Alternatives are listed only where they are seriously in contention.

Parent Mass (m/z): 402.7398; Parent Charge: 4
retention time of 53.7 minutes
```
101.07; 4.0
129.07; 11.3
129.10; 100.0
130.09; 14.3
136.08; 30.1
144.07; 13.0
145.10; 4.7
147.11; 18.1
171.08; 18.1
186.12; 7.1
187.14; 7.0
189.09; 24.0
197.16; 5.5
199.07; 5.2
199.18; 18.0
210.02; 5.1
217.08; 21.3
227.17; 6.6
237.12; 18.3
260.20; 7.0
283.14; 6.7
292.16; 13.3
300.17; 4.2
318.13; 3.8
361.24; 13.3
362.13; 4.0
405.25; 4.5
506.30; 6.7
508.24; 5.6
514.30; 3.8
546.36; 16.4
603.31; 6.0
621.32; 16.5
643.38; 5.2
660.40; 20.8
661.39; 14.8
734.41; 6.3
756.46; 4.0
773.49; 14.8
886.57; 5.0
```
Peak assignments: 147.11: y1 | 260.20: y2 | 361.24: y3 | 546.36: y5 | 660.40: y6 | 773.49: y7 | 886.57: y8 | 217.08: b2 | 318.13: b3 | 129.10: y1-H2O | 130.09: y1-NH3 | 643.38: y6-NH3 | 756.46: y7-NH3 | 199.07: b2-H2O | 189.09: a2 | 300.17: int(NGK) | 405.25: int(YKL) | 506.30: int(TYKL) | 508.24: int(DTYK) | 136.08: immonium Y
Candidates:
#1 TDTYKLILNGKTLK (prob. 99%)
Mods: none
Chemical formula: C73H126N18O22
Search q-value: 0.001
From protein: Immunoglobulin G-binding protein G (spg, P06654)
Residues: 226-239
Taxon: Streptococcus sp.
Order not shown by the fragments: T1-D2, Y4-L6, G10-K11

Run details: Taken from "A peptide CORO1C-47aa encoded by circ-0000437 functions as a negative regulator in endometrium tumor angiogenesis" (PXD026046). The sample was obtained from Homo sapiens. The sample: strain: HEC-1-B; material: cells; treatment: anti-HA immunoprecipitation. Proteins were cut into peptides with trypsin. Setup: LTQ Orbitrap Elite, HCD.